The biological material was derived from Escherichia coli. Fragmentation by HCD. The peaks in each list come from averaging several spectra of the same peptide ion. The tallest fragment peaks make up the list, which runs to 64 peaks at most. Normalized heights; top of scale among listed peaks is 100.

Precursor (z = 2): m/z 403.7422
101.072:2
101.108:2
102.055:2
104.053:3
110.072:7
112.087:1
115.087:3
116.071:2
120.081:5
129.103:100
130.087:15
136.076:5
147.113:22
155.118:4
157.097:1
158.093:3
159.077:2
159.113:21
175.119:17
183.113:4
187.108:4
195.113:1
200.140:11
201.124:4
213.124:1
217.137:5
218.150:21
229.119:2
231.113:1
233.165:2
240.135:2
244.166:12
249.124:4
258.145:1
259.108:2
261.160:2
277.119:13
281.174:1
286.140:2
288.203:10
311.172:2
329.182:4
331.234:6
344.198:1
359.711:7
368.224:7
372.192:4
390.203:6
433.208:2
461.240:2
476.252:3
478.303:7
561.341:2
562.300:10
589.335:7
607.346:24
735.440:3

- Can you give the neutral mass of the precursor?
  The value is 805.470 Da, the product of (m/z − 1.00728) and 2.

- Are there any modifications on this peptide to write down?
  Nope.

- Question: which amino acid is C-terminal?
  Lysine, K.

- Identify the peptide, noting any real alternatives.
  AKEFIAK (firm, 99%)

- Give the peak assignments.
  [(101.108, "immonium K"), (102.055, "immonium E"), (120.081, "immonium F"), (129.103, "y(1)-H2O"), (130.087, "y(1)-NH3"), (147.113, "y(1)"), (183.113, "b(2)-NH3"), (200.140, "b(2)"), (201.124, "y(2)-NH3"), (218.150, "y(2)"), (311.172, "b(3)-H2O"), (329.182, "b(3)"), (331.234, "y(3)"), (359.711, "y(6)-NH3^2"), (368.224, "y(6)^2"), (372.192, "EFI-H2O internal"), (390.203, "EFI internal"), (461.240, "EFIA internal"), (476.252, "b(4)"), (478.303, "y(4)"), (561.341, "a(5)"), (589.335, "b(5)"), (607.346, "y(5)"), (735.440, "y(6)")]

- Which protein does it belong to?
  Transketolase 1 (tktA, P27302), residues 341 to 347.

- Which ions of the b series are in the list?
  b2, b3, b4 and b5.